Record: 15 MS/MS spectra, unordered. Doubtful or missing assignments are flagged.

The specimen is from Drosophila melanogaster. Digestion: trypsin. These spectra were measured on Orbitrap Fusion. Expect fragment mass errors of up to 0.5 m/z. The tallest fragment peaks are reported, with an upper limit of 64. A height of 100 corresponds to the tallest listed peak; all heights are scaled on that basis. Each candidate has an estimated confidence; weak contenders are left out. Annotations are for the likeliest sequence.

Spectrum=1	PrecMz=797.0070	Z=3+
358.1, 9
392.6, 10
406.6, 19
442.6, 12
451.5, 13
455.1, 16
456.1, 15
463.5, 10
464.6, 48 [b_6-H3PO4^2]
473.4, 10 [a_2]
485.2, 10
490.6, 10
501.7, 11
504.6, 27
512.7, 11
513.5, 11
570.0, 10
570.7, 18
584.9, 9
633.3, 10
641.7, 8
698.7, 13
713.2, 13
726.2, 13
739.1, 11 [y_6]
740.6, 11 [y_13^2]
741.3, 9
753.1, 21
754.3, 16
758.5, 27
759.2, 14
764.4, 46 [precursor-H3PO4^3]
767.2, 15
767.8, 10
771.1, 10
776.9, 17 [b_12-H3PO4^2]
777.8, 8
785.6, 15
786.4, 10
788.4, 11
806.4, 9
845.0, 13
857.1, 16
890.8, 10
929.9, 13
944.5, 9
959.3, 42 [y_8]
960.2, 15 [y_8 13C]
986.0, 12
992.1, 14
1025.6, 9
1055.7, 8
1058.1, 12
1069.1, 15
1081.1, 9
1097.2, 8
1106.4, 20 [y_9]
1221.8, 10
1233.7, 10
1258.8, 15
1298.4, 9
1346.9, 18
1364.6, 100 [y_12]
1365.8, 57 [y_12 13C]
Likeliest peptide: [+229.1629]-RDS[+79.9663]QNN[+0.9840]GSNFGYSSNFER
Est. probability: 70%
Close rivals: [+229.1629]-RDS[+79.9663]QNNGSN[+0.9840]FGYSSNFER 15%; [+229.1629]-RDS[+79.9663]QNNGSNFGYSSNFER via the M+1 peak 5%; other 10%
Deamidation and a 13C precursor both add about 1 Da.

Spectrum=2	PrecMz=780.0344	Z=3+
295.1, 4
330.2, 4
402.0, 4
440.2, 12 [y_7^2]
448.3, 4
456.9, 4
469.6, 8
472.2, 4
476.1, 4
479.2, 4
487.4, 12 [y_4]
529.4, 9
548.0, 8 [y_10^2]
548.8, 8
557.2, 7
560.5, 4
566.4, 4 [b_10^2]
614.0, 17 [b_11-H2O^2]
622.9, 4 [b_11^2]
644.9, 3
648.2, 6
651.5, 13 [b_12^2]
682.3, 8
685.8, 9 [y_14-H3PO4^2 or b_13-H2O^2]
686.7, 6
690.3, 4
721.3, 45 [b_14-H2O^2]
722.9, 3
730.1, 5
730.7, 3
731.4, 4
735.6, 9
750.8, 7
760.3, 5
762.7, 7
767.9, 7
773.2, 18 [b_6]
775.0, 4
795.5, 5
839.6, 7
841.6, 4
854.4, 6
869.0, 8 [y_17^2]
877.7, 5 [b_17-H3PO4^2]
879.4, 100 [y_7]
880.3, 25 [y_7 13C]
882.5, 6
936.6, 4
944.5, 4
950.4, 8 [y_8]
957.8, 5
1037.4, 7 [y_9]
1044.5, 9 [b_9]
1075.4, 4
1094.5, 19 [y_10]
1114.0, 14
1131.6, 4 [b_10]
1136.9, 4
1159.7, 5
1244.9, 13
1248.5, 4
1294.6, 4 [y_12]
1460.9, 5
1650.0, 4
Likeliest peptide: [+229.1629]-SVEGGNPSSSIGSAPNT[+79.9663]PQSR
Est. probability: 95%
Close rivals: [+229.1629]-SVEGGNPSSSIGSAPNTPQS[+79.9663]R 5%
Positional isomers that this scan does not fully resolve.

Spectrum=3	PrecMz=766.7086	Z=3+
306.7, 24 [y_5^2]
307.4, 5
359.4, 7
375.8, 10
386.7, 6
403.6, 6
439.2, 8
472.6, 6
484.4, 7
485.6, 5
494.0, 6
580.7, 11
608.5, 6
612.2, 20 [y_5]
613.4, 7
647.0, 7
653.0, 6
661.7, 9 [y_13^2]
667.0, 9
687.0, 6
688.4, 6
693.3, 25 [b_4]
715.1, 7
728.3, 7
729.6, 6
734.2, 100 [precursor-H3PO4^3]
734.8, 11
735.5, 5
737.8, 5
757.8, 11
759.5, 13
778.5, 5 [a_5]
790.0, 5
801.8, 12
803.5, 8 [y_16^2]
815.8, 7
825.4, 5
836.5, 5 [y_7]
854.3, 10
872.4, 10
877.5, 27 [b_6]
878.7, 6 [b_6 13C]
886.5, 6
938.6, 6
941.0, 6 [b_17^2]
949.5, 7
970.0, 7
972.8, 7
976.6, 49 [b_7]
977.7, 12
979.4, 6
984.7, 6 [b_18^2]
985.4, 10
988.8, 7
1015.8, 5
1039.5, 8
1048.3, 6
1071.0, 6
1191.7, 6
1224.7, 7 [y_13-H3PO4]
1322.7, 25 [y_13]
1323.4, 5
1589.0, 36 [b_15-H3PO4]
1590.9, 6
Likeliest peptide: [+229.1629]-DFSNIAVPGTSSGGS[+79.9663]PPSRR
Est. probability: 75%
Close rivals: [+229.1629]-DFSNIAVPGTS[+79.9663]SGGSPPSRR 5%; [+229.1629]-DFSNIAVPGTSS[+79.9663]GGSPPSRR 5%; [+229.1629]-DFSNIAVPGT[+79.9663]SSGGSPPSRR 5%
Positional isomers that this scan does not fully resolve.

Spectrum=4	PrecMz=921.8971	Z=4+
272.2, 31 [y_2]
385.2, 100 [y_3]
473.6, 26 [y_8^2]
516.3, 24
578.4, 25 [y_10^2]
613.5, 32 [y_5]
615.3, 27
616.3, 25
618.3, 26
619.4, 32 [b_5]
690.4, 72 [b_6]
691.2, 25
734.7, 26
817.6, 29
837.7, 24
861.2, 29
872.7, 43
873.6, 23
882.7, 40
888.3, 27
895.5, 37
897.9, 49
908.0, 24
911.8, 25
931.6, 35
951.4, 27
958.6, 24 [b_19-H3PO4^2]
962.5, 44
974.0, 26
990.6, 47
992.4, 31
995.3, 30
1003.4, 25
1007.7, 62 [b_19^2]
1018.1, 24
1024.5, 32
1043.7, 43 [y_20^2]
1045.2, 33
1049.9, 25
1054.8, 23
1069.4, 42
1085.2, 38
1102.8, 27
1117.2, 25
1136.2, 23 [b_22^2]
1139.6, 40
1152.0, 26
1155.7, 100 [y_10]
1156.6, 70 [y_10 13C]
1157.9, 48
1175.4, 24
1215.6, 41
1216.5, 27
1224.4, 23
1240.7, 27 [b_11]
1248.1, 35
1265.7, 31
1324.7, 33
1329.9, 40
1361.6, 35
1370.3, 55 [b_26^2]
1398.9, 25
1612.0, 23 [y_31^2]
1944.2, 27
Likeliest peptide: [+229.1629]-SSGGTAGNS[+79.9663]PDNEDDDGGAAGEEEPINM[+15.9949]ADLLPR via the M+1 peak
Est. probability: 55%
Close rivals: [+229.1629]-SSGGTAGN[+0.9840]S[+79.9663]PDNEDDDGGAAGEEEPINM[+15.9949]ADLLPR 15%; [+229.1629]-SSGGTAGNS[+79.9663]PDN[+0.9840]EDDDGGAAGEEEPINM[+15.9949]ADLLPR 15%; [+229.1629]-SSGGTAGNS[+79.9663]PDNEDDDGGAAGEEEPIN[+0.9840]M[+15.9949]ADLLPR 5%
Deamidation and a 13C precursor both add about 1 Da.

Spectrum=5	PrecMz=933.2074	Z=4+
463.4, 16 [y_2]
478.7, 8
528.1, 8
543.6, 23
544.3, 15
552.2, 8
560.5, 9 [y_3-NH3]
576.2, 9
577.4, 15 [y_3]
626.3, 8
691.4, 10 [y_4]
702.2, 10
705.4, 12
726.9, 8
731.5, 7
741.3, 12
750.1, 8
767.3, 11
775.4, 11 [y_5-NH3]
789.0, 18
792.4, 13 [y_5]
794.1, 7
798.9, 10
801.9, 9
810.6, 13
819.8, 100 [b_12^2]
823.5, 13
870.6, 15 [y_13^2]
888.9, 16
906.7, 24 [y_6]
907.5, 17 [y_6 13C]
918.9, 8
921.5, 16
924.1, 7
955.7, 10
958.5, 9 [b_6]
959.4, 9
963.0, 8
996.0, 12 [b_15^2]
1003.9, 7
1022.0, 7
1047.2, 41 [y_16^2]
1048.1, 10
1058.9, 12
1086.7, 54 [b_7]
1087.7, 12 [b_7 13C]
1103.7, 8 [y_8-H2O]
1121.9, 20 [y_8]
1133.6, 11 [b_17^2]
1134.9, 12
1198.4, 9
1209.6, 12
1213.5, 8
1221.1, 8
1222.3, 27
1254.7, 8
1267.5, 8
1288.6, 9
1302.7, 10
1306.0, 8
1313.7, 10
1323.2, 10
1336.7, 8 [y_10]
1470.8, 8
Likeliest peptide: [+229.1629]-SYVNHQQPPQTQPQQM[+15.9949]QQQSNTNTNNSK[+229.1629]
Est. probability: 90%

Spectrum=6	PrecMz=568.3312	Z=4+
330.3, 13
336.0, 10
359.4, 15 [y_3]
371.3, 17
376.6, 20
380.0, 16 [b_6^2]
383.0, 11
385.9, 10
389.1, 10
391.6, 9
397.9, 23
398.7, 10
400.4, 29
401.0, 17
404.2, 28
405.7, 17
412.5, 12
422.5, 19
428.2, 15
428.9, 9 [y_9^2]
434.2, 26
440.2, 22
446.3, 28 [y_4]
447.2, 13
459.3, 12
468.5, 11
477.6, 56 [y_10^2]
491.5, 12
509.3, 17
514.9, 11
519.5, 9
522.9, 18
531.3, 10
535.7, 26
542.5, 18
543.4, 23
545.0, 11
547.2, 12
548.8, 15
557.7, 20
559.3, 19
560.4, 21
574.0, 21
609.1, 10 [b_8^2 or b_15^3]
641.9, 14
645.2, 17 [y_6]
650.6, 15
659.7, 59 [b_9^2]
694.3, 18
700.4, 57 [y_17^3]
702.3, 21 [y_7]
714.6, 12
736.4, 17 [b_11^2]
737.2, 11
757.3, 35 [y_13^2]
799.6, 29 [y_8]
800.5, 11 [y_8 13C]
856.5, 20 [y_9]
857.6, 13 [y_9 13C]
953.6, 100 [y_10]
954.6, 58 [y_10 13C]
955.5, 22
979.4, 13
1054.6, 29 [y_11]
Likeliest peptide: ATGGNK[+229.1629]TK[+229.1629]TPGPGAQSALR
Est. probability: 99%

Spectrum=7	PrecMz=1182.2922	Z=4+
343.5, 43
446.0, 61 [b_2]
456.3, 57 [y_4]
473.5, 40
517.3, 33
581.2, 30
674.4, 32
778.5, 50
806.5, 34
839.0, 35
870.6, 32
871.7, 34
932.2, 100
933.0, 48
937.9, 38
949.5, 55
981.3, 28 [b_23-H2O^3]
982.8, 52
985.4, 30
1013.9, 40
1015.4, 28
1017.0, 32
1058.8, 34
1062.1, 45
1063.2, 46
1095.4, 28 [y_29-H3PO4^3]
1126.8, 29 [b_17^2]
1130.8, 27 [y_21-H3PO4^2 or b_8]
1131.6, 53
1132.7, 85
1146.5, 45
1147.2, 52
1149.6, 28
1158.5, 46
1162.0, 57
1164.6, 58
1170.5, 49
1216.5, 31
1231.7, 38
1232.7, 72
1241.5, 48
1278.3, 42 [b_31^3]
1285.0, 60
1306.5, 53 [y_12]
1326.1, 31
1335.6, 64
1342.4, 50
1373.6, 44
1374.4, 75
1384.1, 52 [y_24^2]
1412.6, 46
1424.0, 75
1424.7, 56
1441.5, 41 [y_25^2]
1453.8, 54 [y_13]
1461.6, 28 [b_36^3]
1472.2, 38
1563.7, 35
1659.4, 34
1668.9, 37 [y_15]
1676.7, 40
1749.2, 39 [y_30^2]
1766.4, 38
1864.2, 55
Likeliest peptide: [+229.1629]-TDPVVELFPDEENEDRHNMS[+79.9663]PTPPSQFANQTSGYEIPAR via the M+2 peak
Est. probability: 25%
Close rivals: [+229.1629]-TDPVVELFPDEEN[+0.9840]EDRHNMS[+79.9663]PTPPSQFANQTSGYEIPAR via the M+1 peak 20%; [+229.1629]-TDPVVELFPDEENEDRHN[+0.9840]MS[+79.9663]PTPPSQFANQTSGYEIPAR via the M+1 peak 15%; [+229.1629]-TDPVVELFPDEENEDRHNMSPT[+79.9663]PPSQFANQTSGYEIPAR via the M+2 peak 10%; other 30%

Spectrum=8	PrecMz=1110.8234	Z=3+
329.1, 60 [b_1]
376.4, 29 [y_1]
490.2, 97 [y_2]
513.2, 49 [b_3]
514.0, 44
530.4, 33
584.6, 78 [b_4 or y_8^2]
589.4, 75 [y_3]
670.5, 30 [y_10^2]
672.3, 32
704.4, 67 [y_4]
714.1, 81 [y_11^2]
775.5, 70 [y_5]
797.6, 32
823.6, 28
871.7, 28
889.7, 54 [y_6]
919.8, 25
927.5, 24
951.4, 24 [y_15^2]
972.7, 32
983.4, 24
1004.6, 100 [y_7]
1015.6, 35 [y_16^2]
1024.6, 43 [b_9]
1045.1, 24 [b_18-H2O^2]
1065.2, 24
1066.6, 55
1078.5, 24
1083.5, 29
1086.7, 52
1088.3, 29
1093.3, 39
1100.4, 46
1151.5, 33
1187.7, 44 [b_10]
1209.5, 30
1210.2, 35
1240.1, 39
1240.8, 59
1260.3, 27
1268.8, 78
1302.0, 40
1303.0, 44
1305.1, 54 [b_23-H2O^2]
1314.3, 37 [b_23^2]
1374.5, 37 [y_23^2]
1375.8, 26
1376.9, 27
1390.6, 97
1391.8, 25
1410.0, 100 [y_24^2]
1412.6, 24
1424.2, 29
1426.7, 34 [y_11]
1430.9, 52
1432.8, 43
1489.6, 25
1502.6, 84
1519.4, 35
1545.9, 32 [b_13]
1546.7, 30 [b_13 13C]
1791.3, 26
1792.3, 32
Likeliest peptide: [+229.1629]-VPSAPDGGNYNEDDEDSN[+0.9840]GYDNADVNK[+229.1629]
Est. probability: 90%

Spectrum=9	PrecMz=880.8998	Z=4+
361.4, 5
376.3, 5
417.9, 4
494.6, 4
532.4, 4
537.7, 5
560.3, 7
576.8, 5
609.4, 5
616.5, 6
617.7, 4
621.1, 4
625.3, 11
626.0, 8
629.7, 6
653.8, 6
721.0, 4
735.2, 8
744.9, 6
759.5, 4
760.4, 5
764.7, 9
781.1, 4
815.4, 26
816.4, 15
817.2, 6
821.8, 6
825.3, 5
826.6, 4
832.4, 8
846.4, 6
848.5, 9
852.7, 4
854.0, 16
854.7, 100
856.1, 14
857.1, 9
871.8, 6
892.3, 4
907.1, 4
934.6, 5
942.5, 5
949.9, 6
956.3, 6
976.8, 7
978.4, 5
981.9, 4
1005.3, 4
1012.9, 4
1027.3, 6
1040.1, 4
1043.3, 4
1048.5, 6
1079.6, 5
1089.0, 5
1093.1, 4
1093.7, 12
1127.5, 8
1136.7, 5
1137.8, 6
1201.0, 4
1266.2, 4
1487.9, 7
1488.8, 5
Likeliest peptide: unknown

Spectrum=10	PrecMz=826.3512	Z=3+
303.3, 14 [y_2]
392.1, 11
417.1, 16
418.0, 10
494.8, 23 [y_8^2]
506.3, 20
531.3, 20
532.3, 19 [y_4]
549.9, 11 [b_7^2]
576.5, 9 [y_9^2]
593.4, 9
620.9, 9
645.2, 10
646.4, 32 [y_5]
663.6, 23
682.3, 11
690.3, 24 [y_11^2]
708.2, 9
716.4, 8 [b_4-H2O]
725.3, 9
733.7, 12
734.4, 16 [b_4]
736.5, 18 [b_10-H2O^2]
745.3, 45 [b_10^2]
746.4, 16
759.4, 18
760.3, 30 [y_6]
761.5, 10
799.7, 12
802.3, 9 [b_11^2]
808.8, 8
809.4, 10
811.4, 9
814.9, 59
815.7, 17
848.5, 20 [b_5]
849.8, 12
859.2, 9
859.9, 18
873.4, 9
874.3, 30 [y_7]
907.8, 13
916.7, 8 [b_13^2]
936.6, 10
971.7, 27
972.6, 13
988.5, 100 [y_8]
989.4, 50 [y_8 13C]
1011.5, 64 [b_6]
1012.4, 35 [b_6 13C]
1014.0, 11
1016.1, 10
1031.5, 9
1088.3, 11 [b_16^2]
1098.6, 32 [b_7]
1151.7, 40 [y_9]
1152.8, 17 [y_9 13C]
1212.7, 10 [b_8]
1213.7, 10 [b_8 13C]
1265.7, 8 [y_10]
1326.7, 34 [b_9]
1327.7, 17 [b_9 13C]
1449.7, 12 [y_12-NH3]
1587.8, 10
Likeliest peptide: [+229.1629]-QM[+15.9949]DNNYSNNYNNNNNN[+0.9840]QR
Est. probability: 25%
Close rivals: [+229.1629]-QM[+15.9949]DNNYSNNYNNNN[+0.9840]NNQR 20%; [+229.1629]-QM[+15.9949]DNNYSNNYNNNNN[+0.9840]NQR 20%; [+229.1629]-QM[+15.9949]DNNYSNNYNN[+0.9840]NNNNQR 15%; other 20%
Positional isomers that this scan does not fully resolve.

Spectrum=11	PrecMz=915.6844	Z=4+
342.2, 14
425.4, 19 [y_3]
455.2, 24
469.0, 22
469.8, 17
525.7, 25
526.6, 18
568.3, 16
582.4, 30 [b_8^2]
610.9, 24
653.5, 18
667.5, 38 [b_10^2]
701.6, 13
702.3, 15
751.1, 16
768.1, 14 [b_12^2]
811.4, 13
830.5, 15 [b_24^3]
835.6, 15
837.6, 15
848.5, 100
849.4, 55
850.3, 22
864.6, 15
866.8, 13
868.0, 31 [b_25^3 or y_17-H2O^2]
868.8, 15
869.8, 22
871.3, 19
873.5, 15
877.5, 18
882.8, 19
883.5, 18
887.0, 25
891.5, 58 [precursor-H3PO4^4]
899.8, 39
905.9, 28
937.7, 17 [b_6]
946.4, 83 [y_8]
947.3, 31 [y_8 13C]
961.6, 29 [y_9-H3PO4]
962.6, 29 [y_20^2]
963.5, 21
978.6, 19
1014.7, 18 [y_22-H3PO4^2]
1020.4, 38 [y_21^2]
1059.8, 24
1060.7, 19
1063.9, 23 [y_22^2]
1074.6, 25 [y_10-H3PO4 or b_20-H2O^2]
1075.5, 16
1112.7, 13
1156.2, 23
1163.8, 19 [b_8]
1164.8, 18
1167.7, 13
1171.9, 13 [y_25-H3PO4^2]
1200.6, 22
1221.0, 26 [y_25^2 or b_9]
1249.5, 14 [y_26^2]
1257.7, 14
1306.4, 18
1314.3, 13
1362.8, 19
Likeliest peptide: [+229.1629]-RLS[+79.9663]DGVLLGLSNSN[+0.9840]GGGGNSGGAHLLPGS[+79.9663]AESYR
Est. probability: 70%
Close rivals: [+229.1629]-RLS[+79.9663]DGVLLGLSNSNGGGGNSGGAHLLPGS[+79.9663]AESYR via the M+1 peak 5%; [+229.1629]-RLS[+79.9663]DGVLLGLSNSNGGGGN[+0.9840]SGGAHLLPGS[+79.9663]AESYR 5%; other 20%
Deamidation and a 13C precursor both add about 1 Da.

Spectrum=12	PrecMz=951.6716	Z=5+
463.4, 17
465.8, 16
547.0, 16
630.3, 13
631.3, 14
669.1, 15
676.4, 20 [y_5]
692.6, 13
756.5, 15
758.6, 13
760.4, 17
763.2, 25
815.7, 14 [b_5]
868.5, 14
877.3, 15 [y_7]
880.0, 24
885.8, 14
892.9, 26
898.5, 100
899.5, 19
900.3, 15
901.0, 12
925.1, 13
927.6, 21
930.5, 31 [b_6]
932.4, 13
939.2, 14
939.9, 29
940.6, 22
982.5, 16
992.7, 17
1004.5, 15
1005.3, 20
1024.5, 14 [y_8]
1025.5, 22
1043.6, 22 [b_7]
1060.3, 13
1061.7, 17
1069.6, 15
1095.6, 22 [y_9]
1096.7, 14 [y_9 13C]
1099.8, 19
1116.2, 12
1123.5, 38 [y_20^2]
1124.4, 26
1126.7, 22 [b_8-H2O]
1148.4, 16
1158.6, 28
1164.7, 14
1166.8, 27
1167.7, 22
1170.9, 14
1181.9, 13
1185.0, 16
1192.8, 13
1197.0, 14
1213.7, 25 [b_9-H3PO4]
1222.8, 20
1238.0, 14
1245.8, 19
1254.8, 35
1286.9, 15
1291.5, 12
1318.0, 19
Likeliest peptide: [+229.1629]-NINDEDLTS[+79.9663]PLK[+229.1629]ELNGQSPVQLSVDEIVAAM[+15.9949]NSEDQER via the M+2 peak
Est. probability: 40%
Close rivals: [+229.1629]-NINDEDLTS[+79.9663]PLK[+229.1629]ELN[+0.9840]GQSPVQLSVDEIVAAM[+15.9949]NSEDQER via the M+1 peak 30%; [+229.1629]-NINDEDLTSPLK[+229.1629]ELNGQS[+79.9663]PVQLSVDEIVAAM[+15.9949]NSEDQER via the M+2 peak 10%; [+229.1629]-NINDEDLT[+79.9663]SPLK[+229.1629]ELNGQSPVQLSVDEIVAAM[+15.9949]NSEDQER via the M+2 peak 5%

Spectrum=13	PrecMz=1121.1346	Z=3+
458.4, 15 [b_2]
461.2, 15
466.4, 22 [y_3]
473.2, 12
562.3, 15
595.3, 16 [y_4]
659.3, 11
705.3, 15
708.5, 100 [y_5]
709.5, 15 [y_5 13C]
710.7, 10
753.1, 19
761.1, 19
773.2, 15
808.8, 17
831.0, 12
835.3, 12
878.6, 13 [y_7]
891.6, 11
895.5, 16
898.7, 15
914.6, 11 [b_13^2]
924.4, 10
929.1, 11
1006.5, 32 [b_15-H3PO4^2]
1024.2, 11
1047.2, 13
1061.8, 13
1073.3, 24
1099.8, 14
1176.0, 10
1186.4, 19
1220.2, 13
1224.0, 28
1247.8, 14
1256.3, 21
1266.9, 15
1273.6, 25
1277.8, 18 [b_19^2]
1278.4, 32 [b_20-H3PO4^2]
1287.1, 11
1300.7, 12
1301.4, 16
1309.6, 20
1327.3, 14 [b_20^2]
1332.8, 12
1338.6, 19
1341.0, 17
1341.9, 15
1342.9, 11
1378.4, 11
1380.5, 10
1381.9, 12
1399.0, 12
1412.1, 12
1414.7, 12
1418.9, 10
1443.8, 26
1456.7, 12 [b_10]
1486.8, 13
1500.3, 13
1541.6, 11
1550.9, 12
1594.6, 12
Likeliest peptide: [+229.1629]-IDDMS[+79.9663]LDELDELEDS[+79.9663]EDEAVLEQYR via the M+1 peak
Est. probability: 85%
Close rivals: other 15%

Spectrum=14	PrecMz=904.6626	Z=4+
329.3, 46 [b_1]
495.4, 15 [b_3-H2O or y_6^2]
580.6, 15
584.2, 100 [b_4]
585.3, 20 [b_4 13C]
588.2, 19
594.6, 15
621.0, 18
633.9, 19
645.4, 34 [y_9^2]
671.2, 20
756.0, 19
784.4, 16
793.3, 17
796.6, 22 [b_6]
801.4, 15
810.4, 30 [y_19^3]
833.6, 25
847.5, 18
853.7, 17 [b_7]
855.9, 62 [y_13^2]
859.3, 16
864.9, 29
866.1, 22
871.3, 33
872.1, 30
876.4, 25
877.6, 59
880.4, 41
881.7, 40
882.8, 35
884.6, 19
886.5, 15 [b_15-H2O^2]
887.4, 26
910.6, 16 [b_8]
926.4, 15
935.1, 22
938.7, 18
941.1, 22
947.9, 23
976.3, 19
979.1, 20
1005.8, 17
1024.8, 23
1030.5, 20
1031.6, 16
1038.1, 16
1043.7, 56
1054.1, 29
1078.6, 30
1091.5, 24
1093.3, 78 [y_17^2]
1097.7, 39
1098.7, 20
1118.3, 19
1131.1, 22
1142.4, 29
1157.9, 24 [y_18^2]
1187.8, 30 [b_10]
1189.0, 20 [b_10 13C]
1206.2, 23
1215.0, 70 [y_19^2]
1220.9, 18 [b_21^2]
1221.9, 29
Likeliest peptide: [+229.1629]-VPSAPDGGNYNEDDEDSNGYDNADVNK[+229.1629]ER via the M+1 peak
Est. probability: 50%
Close rivals: [+229.1629]-VPSAPDGGNYNEDDEDSN[+0.9840]GYDNADVNK[+229.1629]ER 20%; [+229.1629]-VPSAPDGGNYNEDDEDSNGYDN[+0.9840]ADVNK[+229.1629]ER 10%; [+229.1629]-VPSAPDGGNYNEDDEDSNGYDNADVN[+0.9840]K[+229.1629]ER 5%
Deamidation and a 13C precursor both add about 1 Da.

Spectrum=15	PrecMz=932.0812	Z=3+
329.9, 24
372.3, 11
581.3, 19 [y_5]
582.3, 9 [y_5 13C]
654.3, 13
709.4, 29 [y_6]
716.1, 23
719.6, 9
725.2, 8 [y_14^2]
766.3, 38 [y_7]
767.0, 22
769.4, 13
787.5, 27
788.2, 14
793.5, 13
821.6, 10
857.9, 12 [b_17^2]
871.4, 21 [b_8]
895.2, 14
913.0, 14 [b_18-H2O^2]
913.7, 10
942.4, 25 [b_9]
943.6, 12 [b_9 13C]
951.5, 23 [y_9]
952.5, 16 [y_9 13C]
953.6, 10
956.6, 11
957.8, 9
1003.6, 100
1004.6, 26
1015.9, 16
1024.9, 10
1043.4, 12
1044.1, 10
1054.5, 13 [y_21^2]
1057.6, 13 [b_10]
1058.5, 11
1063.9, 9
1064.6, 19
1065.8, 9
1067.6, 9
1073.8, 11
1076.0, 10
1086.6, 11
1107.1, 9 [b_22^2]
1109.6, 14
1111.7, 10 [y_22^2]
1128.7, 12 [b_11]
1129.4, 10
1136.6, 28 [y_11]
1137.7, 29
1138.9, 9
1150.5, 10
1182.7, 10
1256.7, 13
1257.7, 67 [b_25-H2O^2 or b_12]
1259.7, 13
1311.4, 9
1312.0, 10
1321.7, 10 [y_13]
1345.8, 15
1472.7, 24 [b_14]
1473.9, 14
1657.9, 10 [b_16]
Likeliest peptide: [+229.1629]-GGGGNNNAADAESQGQGQGQGQGFDSR via the M+1 peak
Est. probability: 60%
Close rivals: [+229.1629]-GGGGNNNAADAESQGQGQGQ[+0.9840]GQGFDSR 20%; [+229.1629]-GGGGNNNAADAESQGQGQ[+0.9840]GQGQGFDSR 5%; other 15%